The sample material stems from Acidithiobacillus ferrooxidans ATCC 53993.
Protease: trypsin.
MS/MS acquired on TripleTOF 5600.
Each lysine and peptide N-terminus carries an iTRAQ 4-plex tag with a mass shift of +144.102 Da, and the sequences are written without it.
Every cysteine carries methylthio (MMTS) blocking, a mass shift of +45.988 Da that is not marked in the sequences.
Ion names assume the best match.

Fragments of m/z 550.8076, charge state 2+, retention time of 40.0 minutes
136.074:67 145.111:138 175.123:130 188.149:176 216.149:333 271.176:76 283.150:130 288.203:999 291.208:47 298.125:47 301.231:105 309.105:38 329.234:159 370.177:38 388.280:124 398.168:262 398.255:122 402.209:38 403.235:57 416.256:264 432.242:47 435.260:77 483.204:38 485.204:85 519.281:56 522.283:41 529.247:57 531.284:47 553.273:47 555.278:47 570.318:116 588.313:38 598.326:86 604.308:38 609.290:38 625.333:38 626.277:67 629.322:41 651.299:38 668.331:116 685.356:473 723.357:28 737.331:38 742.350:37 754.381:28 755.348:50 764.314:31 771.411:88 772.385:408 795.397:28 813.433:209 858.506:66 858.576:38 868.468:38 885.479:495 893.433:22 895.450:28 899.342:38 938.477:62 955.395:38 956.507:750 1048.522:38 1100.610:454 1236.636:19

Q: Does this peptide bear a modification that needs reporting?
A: None to report.

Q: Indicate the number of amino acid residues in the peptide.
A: Number of residues: 9.

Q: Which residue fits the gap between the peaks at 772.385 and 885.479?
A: The difference is 113.094, which corresponds to leucine or isoleucine (L/I), residue mass 113.084.

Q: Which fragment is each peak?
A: intact tag = 145.111 | a1 = 188.149 | b1 = 216.149 | y2-NH3 = 271.176 | y2 = 288.203 | a2 = 301.231 | b2 = 329.234 | PGQD internal = 398.168 | b3-H2O = 398.255 | y3 = 403.235 | b3 = 416.256 | y4 = 531.284 | y5 = 588.313 | y6-NH3 = 668.331 | y6 = 685.356 | y7-H2O = 754.381 | y7 = 772.385 | b7-H2O = 795.397 | b7 = 813.433 | y8-NH3 = 868.468 | y8 = 885.479

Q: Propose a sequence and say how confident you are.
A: AISPGQDIR
Probability correct: 99%